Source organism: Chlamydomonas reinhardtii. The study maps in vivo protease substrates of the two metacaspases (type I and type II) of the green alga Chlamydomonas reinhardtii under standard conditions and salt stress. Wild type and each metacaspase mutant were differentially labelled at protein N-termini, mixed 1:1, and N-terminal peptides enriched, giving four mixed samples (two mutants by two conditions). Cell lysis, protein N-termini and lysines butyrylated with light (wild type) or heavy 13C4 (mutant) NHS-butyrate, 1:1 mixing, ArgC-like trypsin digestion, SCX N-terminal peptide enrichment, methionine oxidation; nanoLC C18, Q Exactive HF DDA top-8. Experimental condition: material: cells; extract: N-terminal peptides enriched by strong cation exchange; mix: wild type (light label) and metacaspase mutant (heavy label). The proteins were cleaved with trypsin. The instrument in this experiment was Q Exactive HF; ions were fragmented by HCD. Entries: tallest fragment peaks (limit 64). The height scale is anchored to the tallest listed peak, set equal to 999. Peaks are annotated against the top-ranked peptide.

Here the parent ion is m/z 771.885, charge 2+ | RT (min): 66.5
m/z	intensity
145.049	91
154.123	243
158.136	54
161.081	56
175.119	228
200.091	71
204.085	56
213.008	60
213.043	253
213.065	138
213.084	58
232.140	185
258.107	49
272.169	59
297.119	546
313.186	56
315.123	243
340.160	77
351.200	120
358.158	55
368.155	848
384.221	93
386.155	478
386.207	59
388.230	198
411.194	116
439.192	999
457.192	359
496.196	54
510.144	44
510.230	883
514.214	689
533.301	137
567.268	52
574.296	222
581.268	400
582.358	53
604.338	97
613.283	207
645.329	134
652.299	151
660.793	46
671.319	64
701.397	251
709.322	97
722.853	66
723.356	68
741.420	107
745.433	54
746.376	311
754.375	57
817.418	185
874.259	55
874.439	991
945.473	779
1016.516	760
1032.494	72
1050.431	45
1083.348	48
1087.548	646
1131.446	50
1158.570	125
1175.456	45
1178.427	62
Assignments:
175.12	y1
232.14	y2
258.11	int AGE
297.12	b3-NH3
368.16	b4-NH3
388.23	y4
439.19	b5-NH3
510.23	b6-NH3
574.30	y6
581.27	b7-NH3
645.33	y7
652.30	b8-NH3
709.32	b9-NH3
746.38	y8
817.42	y9
874.44	y10
945.47	y11
1016.52	y12
1087.55	y13
1158.57	y14
Possible peptides:
1. QGQAAAAAGATAGEGVGR	high, 99%
Modifications: none | Molecular formula: C61H103N23O24 | Theoretical neutral mass: 1541.7546 Da | Intensity explained: 63% | Protein's organism: Chlamydomonas reinhardtii | Stretches of unproven order: Q1-A4, G13-E14, G15-V16